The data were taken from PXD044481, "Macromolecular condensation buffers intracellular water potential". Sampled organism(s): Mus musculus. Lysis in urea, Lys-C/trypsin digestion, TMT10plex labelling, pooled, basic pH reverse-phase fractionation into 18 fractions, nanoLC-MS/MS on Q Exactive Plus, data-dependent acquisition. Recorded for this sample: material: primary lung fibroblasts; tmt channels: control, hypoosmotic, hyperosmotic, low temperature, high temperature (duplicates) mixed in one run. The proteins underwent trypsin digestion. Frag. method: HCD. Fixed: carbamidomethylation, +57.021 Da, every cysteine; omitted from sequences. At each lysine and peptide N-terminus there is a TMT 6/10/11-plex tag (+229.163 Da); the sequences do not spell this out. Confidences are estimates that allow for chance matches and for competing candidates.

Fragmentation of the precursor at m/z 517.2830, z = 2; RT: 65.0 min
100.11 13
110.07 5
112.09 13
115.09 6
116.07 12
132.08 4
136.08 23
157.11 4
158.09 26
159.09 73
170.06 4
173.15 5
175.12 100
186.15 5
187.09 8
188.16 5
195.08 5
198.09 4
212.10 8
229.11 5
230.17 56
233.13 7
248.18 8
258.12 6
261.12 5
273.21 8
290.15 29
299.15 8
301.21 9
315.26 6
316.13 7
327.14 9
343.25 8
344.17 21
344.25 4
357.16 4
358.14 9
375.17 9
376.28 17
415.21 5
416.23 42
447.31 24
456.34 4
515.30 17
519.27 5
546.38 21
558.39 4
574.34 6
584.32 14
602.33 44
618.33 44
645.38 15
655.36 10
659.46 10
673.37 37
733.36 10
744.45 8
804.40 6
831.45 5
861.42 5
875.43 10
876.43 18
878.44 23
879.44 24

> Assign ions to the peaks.
112.09: imm. R-NH3
157.11: y_1-H2O
158.09: y_1-NH3
159.09: imm. W
175.12: y_1
230.17: tag ion
258.12: internal AW
273.21: a_1
301.21: b_1
344.17: y_2-NH3
415.21: y_3-NH3
416.23: b_2
515.30: b_3
519.27: y_4
574.34: a_4
584.32: b_4-H2O
602.33: b_4
618.33: y_5
645.38: a_5
655.36: b_5-H2O
673.37: b_5
733.36: y_6

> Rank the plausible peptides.
ADVSAWR
Estimated confidence: secure, 99%

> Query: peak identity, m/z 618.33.
Ion: y_5. m/z: 618.33. Corresponds to the last 5 residues (VSAWR), charge 1+.

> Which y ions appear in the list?
y1, y4, y5 and y6.